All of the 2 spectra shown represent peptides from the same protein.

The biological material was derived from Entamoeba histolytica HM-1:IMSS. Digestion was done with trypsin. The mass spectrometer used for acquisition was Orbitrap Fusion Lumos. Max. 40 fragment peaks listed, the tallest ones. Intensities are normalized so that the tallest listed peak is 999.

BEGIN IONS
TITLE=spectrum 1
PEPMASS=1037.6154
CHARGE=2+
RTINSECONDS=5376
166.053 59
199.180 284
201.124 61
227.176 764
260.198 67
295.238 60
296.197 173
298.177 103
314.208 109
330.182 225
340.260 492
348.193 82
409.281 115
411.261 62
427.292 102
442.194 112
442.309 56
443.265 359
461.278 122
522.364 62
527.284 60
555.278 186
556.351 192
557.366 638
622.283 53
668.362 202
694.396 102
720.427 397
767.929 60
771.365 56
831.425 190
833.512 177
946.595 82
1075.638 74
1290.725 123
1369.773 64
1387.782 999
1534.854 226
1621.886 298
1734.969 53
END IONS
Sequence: LLLLSFPSQEIIYPSIIK, probability 0.99
Peak identities: {"260.198": "y2", "557.366": "y5", "720.427": "y6", "833.512": "y7", "946.595": "y8", "1075.638": "y9", "1290.725": "y11", "1387.782": "y12", "694.396": "y12++", "1534.854": "y13", "767.929": "y13++", "1621.886": "y14", "1734.969": "y15", "227.176": "b2", "340.260": "b3", "1369.773": "y12-H2O", "522.364": "b5-H2O", "199.180": "a2", "201.124": "int LS", "296.197": "int LLS-H2O", "298.177": "int PSI", "314.208": "int LLS", "330.182": "int LSF-H2O", "348.193": "int LSF", "411.261": "int PSII", "427.292": "int LLLS", "442.194": "int PSQE", "461.278": "int LLSF", "555.278": "int PSQEI", "668.362": "int PSQEII"}

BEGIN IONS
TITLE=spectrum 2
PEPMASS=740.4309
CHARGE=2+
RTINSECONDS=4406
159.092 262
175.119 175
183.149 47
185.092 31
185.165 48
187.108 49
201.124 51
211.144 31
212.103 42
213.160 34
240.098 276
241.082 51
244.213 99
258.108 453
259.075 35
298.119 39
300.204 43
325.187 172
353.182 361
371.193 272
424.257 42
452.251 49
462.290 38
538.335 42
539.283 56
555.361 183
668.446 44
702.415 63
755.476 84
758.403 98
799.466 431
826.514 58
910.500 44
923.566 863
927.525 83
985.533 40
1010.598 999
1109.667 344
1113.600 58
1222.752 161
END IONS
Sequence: EQLVSPASLPGLIR, probability 0.99
Peak identities: {"175.119": "y1", "555.361": "y5", "668.446": "y6", "755.476": "y7", "826.514": "y8", "923.566": "y9", "462.290": "y9++", "1010.598": "y10", "1109.667": "y11", "1222.752": "y12", "258.108": "b2", "371.193": "b3", "538.335": "y5-NH3", "240.098": "b2-H2O", "241.082": "b2-NH3", "353.182": "b3-H2O", "452.251": "b4-H2O", "539.283": "b5-H2O", "183.149": "int LP-CO", "185.092": "int SP", "185.165": "int LV-CO", "187.108": "int VS", "201.124": "int SL", "211.144": "int LP", "213.160": "int LV"}
Probable second peptide in the scan: EM[+15.9949]YTGM[+15.9949]SC[+57.0215]LWQPSLVIDR/3 at m/z 740.01, with y6 702.415, y7 799.466, y8 927.525, y9 1113.600

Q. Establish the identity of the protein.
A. Ral GTPase-activating protein subunit alpha/beta N-terminal domain-containing protein (EHI_170170, C4M1D9).

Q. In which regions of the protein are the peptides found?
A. LLLLSFPSQEIIYPSIIK (404-421), EQLVSPASLPGLIR (964-977).

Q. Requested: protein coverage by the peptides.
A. 32 of 1114 residues; coverage 3%.